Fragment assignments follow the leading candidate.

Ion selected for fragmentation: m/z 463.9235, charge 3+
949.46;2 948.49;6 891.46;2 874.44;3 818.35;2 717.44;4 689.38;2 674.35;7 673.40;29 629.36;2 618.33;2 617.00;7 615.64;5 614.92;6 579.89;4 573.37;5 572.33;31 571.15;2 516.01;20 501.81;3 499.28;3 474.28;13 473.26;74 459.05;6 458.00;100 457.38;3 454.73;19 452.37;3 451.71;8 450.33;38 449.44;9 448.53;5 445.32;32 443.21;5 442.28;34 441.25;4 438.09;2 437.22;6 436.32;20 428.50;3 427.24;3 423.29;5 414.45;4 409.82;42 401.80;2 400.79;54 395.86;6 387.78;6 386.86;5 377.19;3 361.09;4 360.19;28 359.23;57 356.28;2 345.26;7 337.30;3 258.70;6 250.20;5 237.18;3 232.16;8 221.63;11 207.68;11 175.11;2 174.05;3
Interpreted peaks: y2 232.16; y3 360.19; y4 473.26; y4++ 237.18; y5 572.33; y6 673.40; y6++ 337.30; y7 891.46; y8 948.49; b1 442.28; b1++ 221.63; b2 499.28; b3 717.44; b3++ 359.23; b4 818.35; b4++ 409.82; b6++ 516.01; b7++ 579.89; y7-NH3 874.44; b4-H2O++ 400.79; b5-H2O++ 450.33; a3 689.38; precursor-H2O+++ 458.00; y3 isotope 361.09; b1 isotope 443.21; y4 isotope 474.28; y5 isotope 573.37; y6 isotope 674.35; y8 isotope 949.46
Rank 1: [TMTpro]-HGW[Dioxidation]TVLQGR
Chance of being right: 90%
Close rivals: none close
Formula: C55[13C]7H97N17[15N]2O17; Theoretical neutral mass: 1388.7485 Da; Mass error: +0.1 ppm; Cleavages seen: 7 of 8; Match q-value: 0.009; From protein: ALK tyrosine kinase receptor (ALK, Q9UM73); Residues: 384-392; Protein's organism: Homo sapiens; Residues whose order the peaks leave open: G8-R9

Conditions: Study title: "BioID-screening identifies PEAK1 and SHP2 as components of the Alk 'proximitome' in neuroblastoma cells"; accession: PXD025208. Derived from Homo sapiens. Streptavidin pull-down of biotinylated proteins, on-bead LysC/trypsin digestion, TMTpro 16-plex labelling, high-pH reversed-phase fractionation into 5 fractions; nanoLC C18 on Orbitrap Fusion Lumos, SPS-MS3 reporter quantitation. The sample: strain: neuroblastoma cell line expressing inducible ALK-BirA*; material: cells; extract: streptavidin pull-down of biotinylated proteins. Protease used: trypsin. MS/MS on Orbitrap Fusion Lumos, fragmentation by CID. Low-resolution MS/MS; allow 0.5 m/z on fragment masses.